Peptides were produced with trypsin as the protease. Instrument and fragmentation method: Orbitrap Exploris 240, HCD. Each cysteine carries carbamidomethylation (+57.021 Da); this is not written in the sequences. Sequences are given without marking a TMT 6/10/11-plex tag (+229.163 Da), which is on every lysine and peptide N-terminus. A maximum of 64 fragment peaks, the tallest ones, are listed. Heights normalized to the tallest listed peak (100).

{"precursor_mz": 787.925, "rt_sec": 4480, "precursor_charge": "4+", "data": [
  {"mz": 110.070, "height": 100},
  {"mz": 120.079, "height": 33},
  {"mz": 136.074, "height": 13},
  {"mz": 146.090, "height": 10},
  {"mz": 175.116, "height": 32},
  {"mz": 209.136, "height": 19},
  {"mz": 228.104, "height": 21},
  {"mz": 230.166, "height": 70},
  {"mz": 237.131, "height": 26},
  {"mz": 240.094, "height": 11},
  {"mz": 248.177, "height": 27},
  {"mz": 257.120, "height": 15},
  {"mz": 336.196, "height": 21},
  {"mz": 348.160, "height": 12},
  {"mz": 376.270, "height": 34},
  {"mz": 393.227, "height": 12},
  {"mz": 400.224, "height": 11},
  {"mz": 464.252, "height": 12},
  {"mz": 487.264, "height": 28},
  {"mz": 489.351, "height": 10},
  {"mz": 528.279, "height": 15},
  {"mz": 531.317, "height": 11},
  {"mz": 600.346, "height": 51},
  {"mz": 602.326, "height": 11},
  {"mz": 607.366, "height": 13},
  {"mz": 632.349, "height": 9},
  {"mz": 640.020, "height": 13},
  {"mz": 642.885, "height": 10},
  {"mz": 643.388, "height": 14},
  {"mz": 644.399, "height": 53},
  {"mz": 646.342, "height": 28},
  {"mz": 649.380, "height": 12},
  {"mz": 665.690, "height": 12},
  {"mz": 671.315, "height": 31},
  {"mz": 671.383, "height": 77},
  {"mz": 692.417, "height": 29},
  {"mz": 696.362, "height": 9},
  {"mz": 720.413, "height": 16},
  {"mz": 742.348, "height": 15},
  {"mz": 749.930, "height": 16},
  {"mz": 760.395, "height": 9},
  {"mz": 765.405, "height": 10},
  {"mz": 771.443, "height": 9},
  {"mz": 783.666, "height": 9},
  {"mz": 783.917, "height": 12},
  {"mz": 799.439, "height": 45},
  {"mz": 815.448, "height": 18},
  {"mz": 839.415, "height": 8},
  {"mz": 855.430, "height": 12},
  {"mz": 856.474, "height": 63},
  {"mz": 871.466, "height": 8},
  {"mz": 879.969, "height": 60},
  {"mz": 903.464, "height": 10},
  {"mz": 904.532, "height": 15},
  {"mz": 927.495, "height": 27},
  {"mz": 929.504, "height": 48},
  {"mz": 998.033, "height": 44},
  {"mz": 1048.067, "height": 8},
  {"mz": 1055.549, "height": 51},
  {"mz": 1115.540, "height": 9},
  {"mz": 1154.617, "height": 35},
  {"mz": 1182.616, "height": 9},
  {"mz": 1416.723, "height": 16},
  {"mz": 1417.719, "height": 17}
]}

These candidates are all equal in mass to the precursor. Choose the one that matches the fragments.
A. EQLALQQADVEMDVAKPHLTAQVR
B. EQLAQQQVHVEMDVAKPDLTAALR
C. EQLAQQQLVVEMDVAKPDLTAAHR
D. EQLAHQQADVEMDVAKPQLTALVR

Chosen: B (EQLAQQQVHVEMDVAKPDLTAALR). Looking at matched b and y ions, we get 4 for A, 22 for B, 7 for C and 4 for D.

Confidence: almost certain, 99%
Assigned peaks:
110.070  imm H
175.116  y1
209.136  int. VH-CO
230.166  cleaved tag
237.131  int. VH
257.120  int. QQ
336.196  int. VHV
464.252  int. QVHV
487.264  b2
531.317  y5
600.346  b3
607.366  y9^2
642.885  y10^2
643.388  a4
644.399  y6
646.342  b9^2
665.690  y16^3
671.383  b4
692.417  y11^2
749.930  y12^2
760.395  b11^2
771.443  a5
783.666  prec-NH3^4
783.917  prec-NH3^4+i
799.439  b5
815.448  y13^2
856.474  y8
871.466  y14-NH3^2
879.969  y14^2
927.495  b6
929.504  y15^2
998.033  y16^2
1055.549  b7
1154.617  b8